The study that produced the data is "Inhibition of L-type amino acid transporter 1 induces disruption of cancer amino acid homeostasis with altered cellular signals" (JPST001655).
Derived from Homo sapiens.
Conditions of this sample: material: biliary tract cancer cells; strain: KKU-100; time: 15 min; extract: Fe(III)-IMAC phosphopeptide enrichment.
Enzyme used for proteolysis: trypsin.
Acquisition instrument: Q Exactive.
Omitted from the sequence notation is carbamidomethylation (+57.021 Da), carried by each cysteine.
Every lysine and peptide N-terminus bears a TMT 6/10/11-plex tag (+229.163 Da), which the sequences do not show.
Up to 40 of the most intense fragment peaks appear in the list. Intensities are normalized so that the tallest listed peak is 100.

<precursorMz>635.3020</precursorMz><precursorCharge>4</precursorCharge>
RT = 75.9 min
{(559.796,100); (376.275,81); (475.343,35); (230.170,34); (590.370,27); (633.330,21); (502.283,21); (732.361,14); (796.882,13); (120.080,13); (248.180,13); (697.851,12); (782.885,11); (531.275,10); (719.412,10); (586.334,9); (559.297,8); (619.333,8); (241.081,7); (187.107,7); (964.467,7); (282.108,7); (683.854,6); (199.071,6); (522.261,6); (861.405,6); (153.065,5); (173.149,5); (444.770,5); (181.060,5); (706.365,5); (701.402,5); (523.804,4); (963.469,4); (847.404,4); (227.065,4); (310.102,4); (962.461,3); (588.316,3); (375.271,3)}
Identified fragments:
| m/z | ion |
|---|---|
| 559.796 | b5(2+) |
| 376.275 | y1 |
| 475.343 | y2 |
| 230.170 | intact tag |
| 590.370 | y3 |
| 633.330 | b6(2+) |
| 502.283 | b4(2+) |
| 732.361 | b8-98(2+) |
| 796.882 | b9-98(2+) |
| 120.080 | imm F |
| 697.851 | b7(2+) |
| 531.275 | b2 |
| 719.412 | y4 |
| 861.405 | b10-98(2+) |
| 444.770 | b3(2+) |
| 701.402 | y4-18 |
| 588.316 | internal DKD |
First choice: WDKDDFES[+79.9663]EEEDVK - 99%
Molecular formula: C100[13C]12H168N20[15N]3O41P | Cleavages seen: 10 of 13 | Protein's organism: Homo sapiens | Measured neutral mass: 2537.179 Da